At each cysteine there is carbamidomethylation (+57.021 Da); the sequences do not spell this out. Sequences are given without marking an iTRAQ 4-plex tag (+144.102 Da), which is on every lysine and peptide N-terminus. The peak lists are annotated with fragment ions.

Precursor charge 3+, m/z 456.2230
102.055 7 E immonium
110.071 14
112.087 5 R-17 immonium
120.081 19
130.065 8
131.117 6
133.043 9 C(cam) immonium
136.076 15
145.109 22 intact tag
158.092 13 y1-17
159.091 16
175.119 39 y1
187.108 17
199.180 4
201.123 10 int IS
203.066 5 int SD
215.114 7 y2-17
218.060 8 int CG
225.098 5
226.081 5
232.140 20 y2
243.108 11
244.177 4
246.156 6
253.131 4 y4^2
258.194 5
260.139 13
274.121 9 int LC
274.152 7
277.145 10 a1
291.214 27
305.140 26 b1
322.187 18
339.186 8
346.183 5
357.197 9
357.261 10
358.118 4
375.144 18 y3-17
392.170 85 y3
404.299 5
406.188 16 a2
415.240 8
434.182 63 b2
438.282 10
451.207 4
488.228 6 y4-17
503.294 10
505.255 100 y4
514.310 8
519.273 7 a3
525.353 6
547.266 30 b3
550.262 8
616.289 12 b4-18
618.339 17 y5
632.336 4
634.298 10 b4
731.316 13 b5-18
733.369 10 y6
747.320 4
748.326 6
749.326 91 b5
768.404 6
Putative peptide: CEISDILCGR [99%]
PTMs: only the fixed ones; Molecular formula: C52[13C]3H95N16[15N]O19S2; Calculated monoisotopic mass: 1365.6503 Da; Bond coverage: 9 of 9; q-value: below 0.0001; Organism: Mus musculus

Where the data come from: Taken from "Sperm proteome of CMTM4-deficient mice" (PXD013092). The sample analysed here came from Mus musculus. Sample conditions: material: sperm; itraq mix: Cmtm4 knockout and wild type. The protease used was trypsin. Run on Q Exactive.